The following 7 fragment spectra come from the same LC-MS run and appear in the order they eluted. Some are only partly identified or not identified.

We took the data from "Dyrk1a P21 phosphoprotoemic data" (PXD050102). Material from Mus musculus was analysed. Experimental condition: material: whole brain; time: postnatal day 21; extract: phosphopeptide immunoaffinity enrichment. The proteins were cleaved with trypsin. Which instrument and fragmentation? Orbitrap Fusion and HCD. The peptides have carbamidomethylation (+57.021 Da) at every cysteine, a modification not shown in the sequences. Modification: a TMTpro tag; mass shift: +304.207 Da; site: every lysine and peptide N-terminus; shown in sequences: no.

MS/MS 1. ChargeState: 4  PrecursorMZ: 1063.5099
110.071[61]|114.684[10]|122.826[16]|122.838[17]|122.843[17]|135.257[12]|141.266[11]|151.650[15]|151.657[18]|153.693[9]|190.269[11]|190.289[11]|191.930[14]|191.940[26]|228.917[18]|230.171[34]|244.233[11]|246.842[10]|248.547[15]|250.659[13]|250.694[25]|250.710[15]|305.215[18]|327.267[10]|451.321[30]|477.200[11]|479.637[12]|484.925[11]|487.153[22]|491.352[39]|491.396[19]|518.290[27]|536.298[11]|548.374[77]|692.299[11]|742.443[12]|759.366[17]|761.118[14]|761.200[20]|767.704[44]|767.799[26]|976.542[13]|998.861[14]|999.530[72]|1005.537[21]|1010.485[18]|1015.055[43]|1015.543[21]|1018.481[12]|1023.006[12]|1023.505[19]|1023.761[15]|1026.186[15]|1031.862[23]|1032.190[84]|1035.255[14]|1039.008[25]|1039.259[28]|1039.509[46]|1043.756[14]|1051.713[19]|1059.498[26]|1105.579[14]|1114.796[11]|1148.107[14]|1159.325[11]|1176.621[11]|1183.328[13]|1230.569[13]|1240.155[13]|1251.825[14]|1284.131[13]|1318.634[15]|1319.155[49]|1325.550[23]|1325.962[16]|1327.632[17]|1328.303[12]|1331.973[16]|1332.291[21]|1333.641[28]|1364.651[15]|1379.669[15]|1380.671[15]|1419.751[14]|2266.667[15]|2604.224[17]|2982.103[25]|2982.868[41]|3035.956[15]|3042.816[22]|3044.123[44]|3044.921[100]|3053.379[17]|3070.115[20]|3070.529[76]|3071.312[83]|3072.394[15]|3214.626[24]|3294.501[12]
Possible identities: {"AELEEM[Oxidation]EEVHPS[Phospho]DEEEEETKAESFYQK": "weak, 60%", "AELEEM[Oxidation]EEVHPSDEEEEET[Phospho]KAESFYQK": "very weak, 25%"}
These differ only in where the modification sits.
Source protein: Microtubule-associated protein 1A (Map1a, Q9QYR6)
Labelled peaks, taking the likeliest candidate:
imm H	110.07
cleaved tag	305.22
y1+	451.32
y3+	742.44
b10++	759.37
y5+	976.54
b6+	1023.51
prec-H3PO4++++	1039.01
prec-H3PO4++++ isotope	1039.26
prec-H3PO4++++ 2nd isotope	1039.51
y6+	1105.58
y7+	1176.62
y17-H3PO4++	1318.63
b9+	1380.67

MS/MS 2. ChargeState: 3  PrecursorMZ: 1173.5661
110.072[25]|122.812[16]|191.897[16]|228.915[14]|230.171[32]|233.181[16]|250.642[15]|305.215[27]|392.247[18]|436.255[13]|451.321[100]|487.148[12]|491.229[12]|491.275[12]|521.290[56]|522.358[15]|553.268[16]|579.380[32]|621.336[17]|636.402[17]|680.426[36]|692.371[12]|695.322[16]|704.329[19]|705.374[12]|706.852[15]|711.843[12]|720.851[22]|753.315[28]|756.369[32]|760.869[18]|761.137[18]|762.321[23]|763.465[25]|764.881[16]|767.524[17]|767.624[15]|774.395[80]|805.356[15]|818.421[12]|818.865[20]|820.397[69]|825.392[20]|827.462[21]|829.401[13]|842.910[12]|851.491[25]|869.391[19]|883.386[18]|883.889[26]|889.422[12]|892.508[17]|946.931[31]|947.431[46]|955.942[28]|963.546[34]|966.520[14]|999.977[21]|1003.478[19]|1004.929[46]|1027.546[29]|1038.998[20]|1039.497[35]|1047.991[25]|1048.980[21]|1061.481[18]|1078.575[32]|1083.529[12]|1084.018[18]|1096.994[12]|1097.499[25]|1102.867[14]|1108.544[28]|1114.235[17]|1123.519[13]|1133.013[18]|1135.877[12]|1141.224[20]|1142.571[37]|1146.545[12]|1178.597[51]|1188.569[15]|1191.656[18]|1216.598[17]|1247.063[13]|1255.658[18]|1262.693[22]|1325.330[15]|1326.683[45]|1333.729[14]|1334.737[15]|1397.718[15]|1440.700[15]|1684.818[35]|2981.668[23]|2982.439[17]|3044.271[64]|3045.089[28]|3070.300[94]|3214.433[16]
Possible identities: {"SEPSS[Phospho]PDHGSSAIEQDLAALDAEM[Oxidation]TQK": "strong, 90%"}
Mods: phosphorylation on S5 and oxidation on M24
Matched intensity: 42%
Labelled peaks:
imm H	110.07
cleaved tag	305.22
b1+	392.25
y1+	451.32
b2+	521.29
y2+	579.38
y3+	680.43
b4+	705.37
b12-H2O++	753.32
b12++	762.32
y4-CH4SO+	763.47
b5-H3PO4+	774.40
b13++	818.87
y4+	827.46
b14++	883.39
b14++ isotope	883.89
y5-CH4SO+	892.51
b16-H3PO4++	955.94
y6-CH4SO+	963.55
b16++	1004.93
y6+	1027.55
b18-H3PO4++	1047.99
b17++	1061.48
y7-CH4SO+	1078.58
b19-H3PO4++	1083.53
b18++	1096.99
b18++ isotope	1097.50
y7+	1142.57
y8-CH4SO+	1191.66
y8+	1255.66
y9-CH4SO+	1262.69
y9+	1326.68
y10-CH4SO+	1333.73
y10-CH4SO+ isotope	1334.74
y10+	1397.72

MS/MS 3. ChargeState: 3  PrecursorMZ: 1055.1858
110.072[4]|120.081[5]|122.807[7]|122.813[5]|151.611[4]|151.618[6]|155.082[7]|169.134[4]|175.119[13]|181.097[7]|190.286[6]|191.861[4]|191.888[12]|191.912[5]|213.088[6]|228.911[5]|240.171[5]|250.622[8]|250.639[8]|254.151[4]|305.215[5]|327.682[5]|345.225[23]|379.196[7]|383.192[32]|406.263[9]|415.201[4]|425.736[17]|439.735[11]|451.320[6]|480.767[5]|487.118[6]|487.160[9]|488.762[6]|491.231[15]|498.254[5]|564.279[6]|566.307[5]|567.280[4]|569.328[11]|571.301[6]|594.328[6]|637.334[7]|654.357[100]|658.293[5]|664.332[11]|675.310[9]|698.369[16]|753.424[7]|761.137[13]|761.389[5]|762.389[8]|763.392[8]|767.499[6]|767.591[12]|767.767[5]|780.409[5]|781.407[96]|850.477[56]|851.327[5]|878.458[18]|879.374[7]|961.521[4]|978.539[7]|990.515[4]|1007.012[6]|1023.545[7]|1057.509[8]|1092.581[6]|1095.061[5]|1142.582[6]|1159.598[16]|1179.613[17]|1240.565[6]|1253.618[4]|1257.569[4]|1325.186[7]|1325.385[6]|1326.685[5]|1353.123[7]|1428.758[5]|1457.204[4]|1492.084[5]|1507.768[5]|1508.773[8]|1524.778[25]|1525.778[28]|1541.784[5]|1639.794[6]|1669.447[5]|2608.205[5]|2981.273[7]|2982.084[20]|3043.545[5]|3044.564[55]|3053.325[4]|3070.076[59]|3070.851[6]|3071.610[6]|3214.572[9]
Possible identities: {"TYET[Phospho]PPPSPGLDPTFSNQPVPPDAVR": "very strong, 99%"}
Mods: phosphorylation on T4
Matched intensity: 52%
Source protein: MAGUK p55 subfamily member 2 (Mpp2, Q9WV34)
Labelled peaks:
imm F	120.08
int(PG)	155.08
y1+	175.12
int(DP)	213.09
cleaved tag	305.22
y6++	327.68
y3+	345.23
int(PPPS)	379.20
int(PGLD)	383.19
b1+	406.26
y9-H2O++	480.77
int(PSPGLD)	567.28
b2+	569.33
y6-NH3+	637.33
y6+	654.36
int(PTFSNQ)	675.31
b3+	698.37
y7+	753.42
b4-H3PO4+	781.41
y8+	850.48
b5-H3PO4+	878.46
b4+	879.37
y9-NH3+	961.52
y9+	978.54
y10+	1092.58
b8-H3PO4+	1159.60
y11+	1179.61
b8+	1257.57
y12+	1326.69
y14-NH3+	1507.77
y14-NH3+ isotope	1508.77
y14+	1524.78
y14+ isotope	1525.78
b12-H3PO4+	1541.78
y15+	1639.79

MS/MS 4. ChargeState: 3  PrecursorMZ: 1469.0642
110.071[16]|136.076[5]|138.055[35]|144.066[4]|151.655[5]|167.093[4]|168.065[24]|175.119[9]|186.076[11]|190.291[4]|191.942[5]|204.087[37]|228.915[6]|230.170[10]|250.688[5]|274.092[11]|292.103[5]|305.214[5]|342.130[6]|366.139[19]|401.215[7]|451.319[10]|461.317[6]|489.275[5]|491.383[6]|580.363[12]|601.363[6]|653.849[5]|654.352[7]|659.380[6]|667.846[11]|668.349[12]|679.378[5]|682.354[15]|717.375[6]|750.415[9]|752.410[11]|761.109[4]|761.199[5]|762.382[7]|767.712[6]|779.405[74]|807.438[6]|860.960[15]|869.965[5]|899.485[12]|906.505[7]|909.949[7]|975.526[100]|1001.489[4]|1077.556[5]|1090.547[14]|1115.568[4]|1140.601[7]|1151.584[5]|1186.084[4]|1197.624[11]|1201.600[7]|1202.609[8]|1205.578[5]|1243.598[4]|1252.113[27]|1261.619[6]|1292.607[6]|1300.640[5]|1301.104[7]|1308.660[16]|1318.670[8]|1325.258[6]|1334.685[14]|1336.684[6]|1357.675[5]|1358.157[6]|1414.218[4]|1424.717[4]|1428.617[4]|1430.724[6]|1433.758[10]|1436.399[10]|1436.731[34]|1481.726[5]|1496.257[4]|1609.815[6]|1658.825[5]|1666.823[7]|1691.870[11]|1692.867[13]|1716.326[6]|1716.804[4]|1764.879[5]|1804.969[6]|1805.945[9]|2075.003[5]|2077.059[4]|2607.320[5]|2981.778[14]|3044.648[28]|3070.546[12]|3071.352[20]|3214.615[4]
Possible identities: {"RES[Phospho]KEQQEDSSATSFSDLPLYLDDPVPPPSPER": "strong, 85%", "other": "very weak, 15%"}
Mods: phosphorylation on S3
Matched intensity: 42%
Source protein: IQ motif and SEC7 domain-containing protein 2 (Iqsec2, Q5DU25)
Labelled peaks:
imm Y	136.08
y1+	175.12
cleaved tag	305.21
y3+	401.22
b1+	461.32
b3-H3PO4+	659.38
y6+	682.35
y7-NH3+	762.38
y7+	779.41
b9-H3PO4++	860.96
b9++	909.95
y9+	975.53
y19++	1077.56
y10+	1090.55
y11+	1205.58
b16++	1243.60
b17-H3PO4++	1252.11
b17-NH3++	1292.61
y12-H2O+	1300.64
b17++	1301.10
b18-H3PO4++	1308.66
y12+	1318.67
prec-H3PO4+++	1436.40
prec-H3PO4+++ isotope	1436.73
y13+	1481.73
b24-H3PO4++	1666.82
y15+	1691.87
y15+ isotope	1692.87
b26-H3PO4++	1764.88
y16+	1804.97

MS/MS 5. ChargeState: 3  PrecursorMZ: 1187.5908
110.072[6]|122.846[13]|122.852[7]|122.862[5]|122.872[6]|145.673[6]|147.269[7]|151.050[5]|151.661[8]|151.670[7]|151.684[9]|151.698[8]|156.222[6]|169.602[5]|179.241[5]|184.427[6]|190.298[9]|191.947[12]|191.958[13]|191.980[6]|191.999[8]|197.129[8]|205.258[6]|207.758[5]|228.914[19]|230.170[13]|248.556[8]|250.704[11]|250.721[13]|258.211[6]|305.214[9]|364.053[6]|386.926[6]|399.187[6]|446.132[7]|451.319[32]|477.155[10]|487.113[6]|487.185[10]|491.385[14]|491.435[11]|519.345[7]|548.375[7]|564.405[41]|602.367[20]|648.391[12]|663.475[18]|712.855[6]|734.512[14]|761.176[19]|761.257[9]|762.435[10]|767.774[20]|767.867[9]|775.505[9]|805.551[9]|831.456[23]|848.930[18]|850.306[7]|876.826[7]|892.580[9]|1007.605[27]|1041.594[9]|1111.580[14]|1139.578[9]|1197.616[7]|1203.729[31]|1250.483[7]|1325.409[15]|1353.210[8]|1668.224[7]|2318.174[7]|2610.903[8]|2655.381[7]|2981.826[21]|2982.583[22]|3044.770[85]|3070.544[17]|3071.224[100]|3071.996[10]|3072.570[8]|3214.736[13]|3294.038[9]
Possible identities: {"TLENS[Phospho]PISSCDTSDAEGPLPVNSAAVLK": "strong, 90%"}
Mods: phosphorylation on S5
Matched intensity: 21%
Source protein: Actin filament-associated protein 1 (Afap1, Q80YS6)
Labelled peaks:
cleaved tag	305.21
y1+	451.32
b2+	519.35
y2+	564.41
b3+	648.39
y3+	663.48
y4+	734.51
b4+	762.44
y5+	805.55
b5-H3PO4+	831.46
y6+	892.58
b7-H3PO4+	1041.59
a7+	1111.58
b7+	1139.58
y20-NH3+	2318.17

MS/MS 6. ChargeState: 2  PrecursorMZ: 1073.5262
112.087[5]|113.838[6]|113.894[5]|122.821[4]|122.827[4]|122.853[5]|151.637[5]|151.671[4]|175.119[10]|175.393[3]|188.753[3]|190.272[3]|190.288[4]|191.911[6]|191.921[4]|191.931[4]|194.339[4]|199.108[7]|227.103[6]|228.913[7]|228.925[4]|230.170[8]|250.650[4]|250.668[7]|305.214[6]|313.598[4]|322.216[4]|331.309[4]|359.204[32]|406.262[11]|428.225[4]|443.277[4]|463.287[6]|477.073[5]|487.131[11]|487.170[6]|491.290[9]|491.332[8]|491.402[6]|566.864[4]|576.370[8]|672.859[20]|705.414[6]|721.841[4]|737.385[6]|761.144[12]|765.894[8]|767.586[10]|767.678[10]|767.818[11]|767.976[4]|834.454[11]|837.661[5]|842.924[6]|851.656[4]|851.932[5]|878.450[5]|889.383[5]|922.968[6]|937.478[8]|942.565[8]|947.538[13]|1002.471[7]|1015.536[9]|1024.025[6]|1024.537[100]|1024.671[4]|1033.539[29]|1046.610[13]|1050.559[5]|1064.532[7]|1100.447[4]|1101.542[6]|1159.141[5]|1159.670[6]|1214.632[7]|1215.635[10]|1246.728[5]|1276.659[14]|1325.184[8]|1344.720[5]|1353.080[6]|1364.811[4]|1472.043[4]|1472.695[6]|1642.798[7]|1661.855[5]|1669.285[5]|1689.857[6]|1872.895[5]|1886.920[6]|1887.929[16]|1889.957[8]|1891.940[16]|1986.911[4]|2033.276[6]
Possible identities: {"TGLEELVLSEMNS[Phospho]PSR": "very strong, 99%"}
Mods: phosphorylation on S13
Matched intensity: 37%
Source protein: GRIP1-associated protein 1 (Gripap1, Q8VD04)
Labelled peaks:
imm R-NH3	112.09
y1+	175.12
cleaved tag	305.21
y3+	359.20
b1+	406.26
y4-H3PO4+	428.23
b2+	463.29
b3+	576.37
b4+	705.41
b5+	834.45
y8-H3PO4+	889.38
b6+	947.54
y9-H3PO4+	1002.47
prec-H3PO4++	1024.54
b7+	1046.61
prec-H2O++	1064.53
y9+	1100.45
y10-H3PO4+	1101.54
y11-H3PO4+	1214.63
b9+	1246.73
y13-H3PO4+	1472.70
y15-H3PO4+	1642.80
b13-H3PO4+	1689.86

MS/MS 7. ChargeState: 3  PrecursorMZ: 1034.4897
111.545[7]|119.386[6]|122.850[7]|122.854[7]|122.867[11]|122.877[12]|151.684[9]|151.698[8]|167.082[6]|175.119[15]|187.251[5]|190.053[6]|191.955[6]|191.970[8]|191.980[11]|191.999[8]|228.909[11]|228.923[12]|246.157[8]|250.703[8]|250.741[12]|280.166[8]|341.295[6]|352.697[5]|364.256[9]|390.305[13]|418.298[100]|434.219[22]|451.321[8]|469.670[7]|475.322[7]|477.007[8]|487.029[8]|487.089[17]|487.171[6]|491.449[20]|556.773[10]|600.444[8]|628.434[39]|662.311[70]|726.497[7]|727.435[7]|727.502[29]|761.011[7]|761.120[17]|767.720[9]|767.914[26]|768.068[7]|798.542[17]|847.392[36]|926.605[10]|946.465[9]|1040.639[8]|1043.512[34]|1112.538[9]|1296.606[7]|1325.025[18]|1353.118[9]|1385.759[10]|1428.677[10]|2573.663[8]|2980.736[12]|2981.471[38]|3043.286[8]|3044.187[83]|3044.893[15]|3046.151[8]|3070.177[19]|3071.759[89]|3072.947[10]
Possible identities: {"IPIVAQNSEEES[Phospho]PLS[Phospho]PVGQPMGMAR": "strong, 95%"}
Mods: phosphorylation on S12 and phosphorylation on S15
Matched intensity: 39%
Source protein: Protein piccolo (Pclo, Q9QYX7)
Labelled peaks:
y1+	175.12
y2+	246.16
a1+	390.31
b1+	418.30
y4+	434.22
y11-H3PO4++	556.77
a3+	600.44
b3+	628.43
y6+	662.31
b4+	727.50
b5+	798.54
y8+	847.39
b6+	926.61
y9+	946.47
b7+	1040.64
y10+	1043.51
y11-H3PO4+	1112.54
b10+	1385.76